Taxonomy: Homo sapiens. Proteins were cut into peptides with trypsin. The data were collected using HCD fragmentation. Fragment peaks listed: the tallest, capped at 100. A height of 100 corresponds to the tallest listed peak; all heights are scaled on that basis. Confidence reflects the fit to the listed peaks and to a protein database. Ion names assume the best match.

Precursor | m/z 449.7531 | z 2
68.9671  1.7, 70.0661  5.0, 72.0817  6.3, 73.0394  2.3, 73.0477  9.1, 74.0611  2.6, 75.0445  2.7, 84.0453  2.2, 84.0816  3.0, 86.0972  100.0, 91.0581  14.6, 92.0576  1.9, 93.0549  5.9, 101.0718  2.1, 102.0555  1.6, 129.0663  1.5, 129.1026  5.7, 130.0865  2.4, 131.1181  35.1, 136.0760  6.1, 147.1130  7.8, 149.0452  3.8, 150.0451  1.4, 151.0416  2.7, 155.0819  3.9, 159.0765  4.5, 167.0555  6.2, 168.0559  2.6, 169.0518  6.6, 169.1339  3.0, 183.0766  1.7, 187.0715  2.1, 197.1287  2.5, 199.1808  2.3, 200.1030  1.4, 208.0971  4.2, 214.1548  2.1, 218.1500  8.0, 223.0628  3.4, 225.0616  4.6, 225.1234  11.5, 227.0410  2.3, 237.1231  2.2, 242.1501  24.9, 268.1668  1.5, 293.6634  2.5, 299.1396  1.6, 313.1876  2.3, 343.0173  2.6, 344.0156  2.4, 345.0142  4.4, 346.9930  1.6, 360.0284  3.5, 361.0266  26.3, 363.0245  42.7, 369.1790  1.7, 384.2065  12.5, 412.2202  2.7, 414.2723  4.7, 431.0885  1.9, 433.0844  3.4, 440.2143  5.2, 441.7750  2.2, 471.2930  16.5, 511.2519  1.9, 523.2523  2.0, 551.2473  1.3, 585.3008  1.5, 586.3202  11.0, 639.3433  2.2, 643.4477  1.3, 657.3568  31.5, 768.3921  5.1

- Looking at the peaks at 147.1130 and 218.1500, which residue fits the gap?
  For a gap of 71.0370, the match is alanine (A), with residue mass 71.0371.

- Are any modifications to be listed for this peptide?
  The answer is yes: deamidation on N4.

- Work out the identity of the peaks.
  147.11 -> y1; 218.15 -> y2; 414.27 -> y4; 471.29 -> y5; 586.32 -> y6; 293.66 -> y6^2; 657.36 -> y7; 242.15 -> b2; 313.19 -> b3; 129.10 -> y1-H2O; 130.09 -> y1-NH3; 768.39 -> y8-NH3; 225.12 -> b2-NH3; 214.15 -> a2; 155.08 -> int GP; 159.08 -> int AN[Deamidated]-CO; 169.13 -> int PV-CO; 187.07 -> int AN[Deamidated]; 197.13 -> int PV; 200.10 -> int QA; 268.17 -> int PVA; 369.18 -> int N[Deamidated]GPV; 70.07 -> Imm-P; 72.08 -> Imm-V; 84.05 -> Imm-Q-NH3; 84.08 -> Imm-K-NH3; 86.10 -> Imm-L/I; 101.07 -> Imm-Q

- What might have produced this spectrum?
  LQAN[Deamidated]GPVAK
Certainty: near certain

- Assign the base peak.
  Ion: Imm-L/I. m/z: 86.0972. Corresponds to the immonium ion of leucine or isoleucine.